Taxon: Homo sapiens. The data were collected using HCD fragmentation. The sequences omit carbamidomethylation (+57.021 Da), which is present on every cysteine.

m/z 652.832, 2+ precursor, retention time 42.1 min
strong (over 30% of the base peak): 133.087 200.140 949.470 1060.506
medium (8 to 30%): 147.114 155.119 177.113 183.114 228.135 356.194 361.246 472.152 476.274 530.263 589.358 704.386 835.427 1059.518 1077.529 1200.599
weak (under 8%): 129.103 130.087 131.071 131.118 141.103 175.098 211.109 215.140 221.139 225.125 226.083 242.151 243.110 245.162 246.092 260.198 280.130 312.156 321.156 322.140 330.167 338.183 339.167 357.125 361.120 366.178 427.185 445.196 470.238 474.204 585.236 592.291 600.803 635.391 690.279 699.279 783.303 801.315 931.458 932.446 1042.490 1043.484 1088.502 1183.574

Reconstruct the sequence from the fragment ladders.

The precursor m/z of 652.832 at charge 2+ translates to a neutral mass of 1303.649 Da.

For the y series, read from the C-terminus and start from water plus a proton (19.018):
y1 147.114: +128.096 = K
y2 260.198: +113.084 = L/I
y3 361.246: +101.048 = T
y4 476.274: +115.028 = D
y5 589.358: +113.084 = L/I
y6 704.386: +115.028 = D
y7 835.427: +131.041 = M
y8 949.470: +114.043 = N
y9 1077.529: +128.059 = Q
Intact peptide (MH+) less the final y ion: 227.13 = perhaps A + R, or L/I + N, or Q + V (order unknown)

b fragments, read from the N-terminus, starting with one proton (1.007):
b2 228.135: +227.128 = perhaps A + R, or L/I + N, or Q + V (order unknown)
b3 356.194: +128.059 = Q
b4 470.238: +114.044 = N

What the steps support is [gap 227.128]QNMDLDTLK; they leave the rest open. L = Leu or Ile.

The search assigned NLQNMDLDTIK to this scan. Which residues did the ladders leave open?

NL accounts for the 227.128 gap (calc. 227.127).
Calculated mass 1303.644 Da; observed 1303.649 Da.

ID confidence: near certain, 99%
Explained peaks: y1 = 147.114, y2 = 260.198, y3 = 361.246, y4 = 476.274, y5 = 589.358, y6 = 704.386, y7 = 835.427, y8 = 949.470, y9 = 1077.529, b2 = 228.135, b3 = 356.194, b4 = 470.238, y1-H2O = 129.103, y1-NH3 = 130.087, y8-H2O = 931.458, y8-NH3 = 932.446, y9-H2O = 1059.518, y9-NH3 = 1060.506, y9-H2O^2+ = 530.263, b2-NH3 = 211.109, b3-H2O = 338.183, b3-NH3 = 339.167, b6-NH3 = 699.279, a2 = 200.140, internal TI = 215.140, internal LQ = 242.151, internal QN = 243.110, internal NM = 246.092, internal LDT-H2O = 312.156, internal LDT = 330.167, internal NMD = 361.120, internal DLDT = 445.196, internal NMDL = 474.204